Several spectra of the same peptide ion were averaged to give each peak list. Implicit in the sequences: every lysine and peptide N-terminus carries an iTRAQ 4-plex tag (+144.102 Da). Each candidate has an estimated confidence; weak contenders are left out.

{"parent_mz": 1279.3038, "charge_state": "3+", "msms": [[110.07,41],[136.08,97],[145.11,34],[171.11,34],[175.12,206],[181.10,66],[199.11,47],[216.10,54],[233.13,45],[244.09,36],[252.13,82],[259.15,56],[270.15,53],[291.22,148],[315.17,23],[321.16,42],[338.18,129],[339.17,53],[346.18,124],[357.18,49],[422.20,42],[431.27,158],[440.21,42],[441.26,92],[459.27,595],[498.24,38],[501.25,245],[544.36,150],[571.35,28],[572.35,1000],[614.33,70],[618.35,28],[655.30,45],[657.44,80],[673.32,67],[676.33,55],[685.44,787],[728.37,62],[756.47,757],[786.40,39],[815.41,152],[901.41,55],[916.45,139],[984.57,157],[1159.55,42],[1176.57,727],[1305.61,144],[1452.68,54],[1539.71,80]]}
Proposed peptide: NSLLLAPMPTASTSQILGNNESFEPYTSNIYYR
Probability correct: 99%
Elemental formula: C168[13C]3H263N42[15N]O55S
Residues whose order the peaks leave open: P7-M8, P9-E21, P25-Y26
Fragment annotation: 572.35 [b4]; 685.44 [b5]; 756.47 [b6]; 1176.57 [y9]; 459.27 [b3]; 501.25 [y3]; 175.12 [y1]; 431.27 [a3]; 984.57 [b8]; 815.41 [y6]; 544.36 [a4]; 1305.61 [y10]; 916.45 [y7]; 338.18 [y2]; 346.18 [b2]; 136.08 [immonium Y]; 441.26 [b3-H2O]; 252.13 [internal PTA-H2O]; 1539.71 [y12]; 657.44 [a5]; 614.33 [y4]; 181.10 [internal PT-H2O]; 728.37 [y5]; 259.15 [b1]; 676.33 [internal PYTSNI]; 1452.68 [y11]; 216.10 [internal SQ]; 270.15 [internal PTA]; 357.18 [internal PTAS]; 199.11 [internal PT]; 1159.55 [y9-NH3]; 440.21 [internal IYY]; 321.16 [y2-NH3]; 498.24 [internal PMPTA]; 244.09 [internal NE]; 145.11 [cleaved tag]; 171.11 [internal LG]; 315.17 [internal SNI]

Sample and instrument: The biological material was derived from Plasmodium falciparum. The spectra were recorded with HCD fragmentation.